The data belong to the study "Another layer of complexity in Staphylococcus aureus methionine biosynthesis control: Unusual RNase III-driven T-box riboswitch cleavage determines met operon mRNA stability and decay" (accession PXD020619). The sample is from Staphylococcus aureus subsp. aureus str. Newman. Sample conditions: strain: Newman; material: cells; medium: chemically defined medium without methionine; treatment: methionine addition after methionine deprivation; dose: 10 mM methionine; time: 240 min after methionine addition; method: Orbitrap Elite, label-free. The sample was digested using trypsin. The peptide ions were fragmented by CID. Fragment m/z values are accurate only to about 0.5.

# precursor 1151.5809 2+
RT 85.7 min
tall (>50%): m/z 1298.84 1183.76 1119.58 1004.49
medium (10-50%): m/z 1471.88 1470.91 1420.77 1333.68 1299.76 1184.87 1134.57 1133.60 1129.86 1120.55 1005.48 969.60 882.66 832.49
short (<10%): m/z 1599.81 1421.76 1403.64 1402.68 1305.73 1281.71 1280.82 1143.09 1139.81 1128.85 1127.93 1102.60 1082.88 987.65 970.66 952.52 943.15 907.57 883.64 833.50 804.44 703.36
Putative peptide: (cam)-VFNREEGDDTLSPGVNQLVR 35%; or something else 65%
Observed mass: 2301.147 Da
Annotation: b5+ (703.36); a6+ (804.44); b6+ (832.49); b6+ M+1 (833.50); y8+ (882.66); y8+ M+1 (883.64); y17++ (943.15); y9-NH3+ (952.52); y9+ (969.60); y9+ M+1 (970.66); b8-NH3+ (987.65); b8+ (1004.49); b8+ M+1 (1005.48); b9-NH3+ (1102.60); b9+ (1119.58); b9+ M+1 (1120.55); y11+ (1183.76); y11+ M+1 (1184.87); y12-H2O+ (1280.82); y12+ (1298.84); y12+ M+1 (1299.76); a11+ (1305.73); b11+ (1333.68); b12-H2O+ (1402.68); b12-NH3+ (1403.64); b12+ (1420.77); b12+ M+1 (1421.76); y14+ (1470.91); y14+ M+1 (1471.88); y15+ (1599.81)